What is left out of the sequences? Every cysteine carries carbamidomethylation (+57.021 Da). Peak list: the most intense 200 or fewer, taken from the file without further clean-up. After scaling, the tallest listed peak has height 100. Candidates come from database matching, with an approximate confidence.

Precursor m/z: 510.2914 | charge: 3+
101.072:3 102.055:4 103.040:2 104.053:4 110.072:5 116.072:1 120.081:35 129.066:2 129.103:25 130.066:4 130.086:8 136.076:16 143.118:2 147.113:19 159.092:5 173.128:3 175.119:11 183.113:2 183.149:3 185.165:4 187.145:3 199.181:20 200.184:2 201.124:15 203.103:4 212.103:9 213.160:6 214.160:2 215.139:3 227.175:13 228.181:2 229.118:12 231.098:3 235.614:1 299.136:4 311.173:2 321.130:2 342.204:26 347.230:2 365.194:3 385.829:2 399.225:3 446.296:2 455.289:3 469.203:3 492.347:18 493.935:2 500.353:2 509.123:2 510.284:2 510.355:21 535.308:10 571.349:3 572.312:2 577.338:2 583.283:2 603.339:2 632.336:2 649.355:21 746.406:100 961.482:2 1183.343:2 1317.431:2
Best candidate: LLDLLGSAPNSSTLK [99%]
Elemental formula: C67H117N17O23
Intensity explained: 61%
Backbone bonds with an ion: 8 of 14
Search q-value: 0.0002
Taxon: Trypanosoma brucei
Order taken from the database: G6-A8, S11-L14
Fragment annotation: y1 at 147.113, y5 at 535.308, y6 at 649.355, y7 at 746.406, y10 at 961.482, b2 at 227.175, b3 at 342.204, b4 at 455.289, y1-18 at 129.103, y1-17 at 130.086, y6-17 at 632.336, y7-17^2 at 365.194, a2 at 199.181, internal-TL-28 at 187.145, internal-LD-28 at 201.124, internal-PN at 212.103, internal-TL at 215.139, internal-LD at 229.118, internal-PNS at 299.136, internal-DLLG at 399.225, a2 M+1 at 200.184, b2 M+1 at 228.181

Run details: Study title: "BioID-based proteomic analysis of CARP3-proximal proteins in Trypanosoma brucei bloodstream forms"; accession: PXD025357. Biological source: Trypanosoma brucei. The sample: material: cells; time: bloodstream form. Enzymatic digestion was performed using trypsin. Mass spectrometer: Q Exactive. Fragment peaks have been charge-reduced to 1+ wherever their charge could be determined.